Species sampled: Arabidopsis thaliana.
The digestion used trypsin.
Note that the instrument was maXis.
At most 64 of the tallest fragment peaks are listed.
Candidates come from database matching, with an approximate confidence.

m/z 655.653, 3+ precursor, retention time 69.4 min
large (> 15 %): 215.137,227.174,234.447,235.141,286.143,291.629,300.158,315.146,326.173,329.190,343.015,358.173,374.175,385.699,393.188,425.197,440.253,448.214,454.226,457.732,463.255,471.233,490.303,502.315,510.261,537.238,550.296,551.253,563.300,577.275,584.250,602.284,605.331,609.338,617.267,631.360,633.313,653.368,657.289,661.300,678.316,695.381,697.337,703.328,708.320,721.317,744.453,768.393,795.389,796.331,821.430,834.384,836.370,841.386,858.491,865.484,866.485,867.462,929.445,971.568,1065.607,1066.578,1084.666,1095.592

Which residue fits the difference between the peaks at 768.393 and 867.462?
The distance between the peaks is 99.069, which fits the residue mass of valine (V), 99.068.

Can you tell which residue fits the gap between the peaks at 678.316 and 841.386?
The step is 163.070; tyrosine (Y) has residue mass 163.063 and matches it.

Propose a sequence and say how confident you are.
YVWQTYQEVYDIVMK, probability 0.99

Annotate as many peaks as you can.
235.141 = a(2)+ | 490.303 = y(4)+ | 577.275 = b(4)+ | 605.331 = y(5)+ | 661.300 = b(5)-NH3+ | 678.316 = b(5)+ | 768.393 = y(6)+ | 841.386 = b(6)+ | 867.462 = y(7)+